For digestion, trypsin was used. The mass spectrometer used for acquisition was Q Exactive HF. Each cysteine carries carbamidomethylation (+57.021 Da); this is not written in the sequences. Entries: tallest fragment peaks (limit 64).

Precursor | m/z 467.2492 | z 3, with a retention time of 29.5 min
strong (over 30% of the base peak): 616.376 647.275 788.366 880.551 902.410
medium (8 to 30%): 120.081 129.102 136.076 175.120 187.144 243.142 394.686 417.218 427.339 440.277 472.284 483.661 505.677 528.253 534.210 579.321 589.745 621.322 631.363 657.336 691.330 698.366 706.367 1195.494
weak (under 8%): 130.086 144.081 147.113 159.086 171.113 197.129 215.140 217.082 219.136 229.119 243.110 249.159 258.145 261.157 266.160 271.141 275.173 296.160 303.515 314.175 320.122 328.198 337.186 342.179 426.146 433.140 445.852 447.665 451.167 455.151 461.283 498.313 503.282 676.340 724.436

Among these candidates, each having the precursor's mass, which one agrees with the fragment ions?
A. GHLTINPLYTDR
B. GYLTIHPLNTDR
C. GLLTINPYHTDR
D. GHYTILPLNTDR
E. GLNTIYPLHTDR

C
Tally of matched b and y ions: 1 for A, 1 for B, 7 for C, 1 for D and 3 for E.

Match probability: 0.99
Fragment assignments:
imm. Y: 136.076
b2: 171.113
y1: 175.120
y6 2+: 394.686
y4: 528.253
y5: 691.330
y6: 788.366
y7: 902.410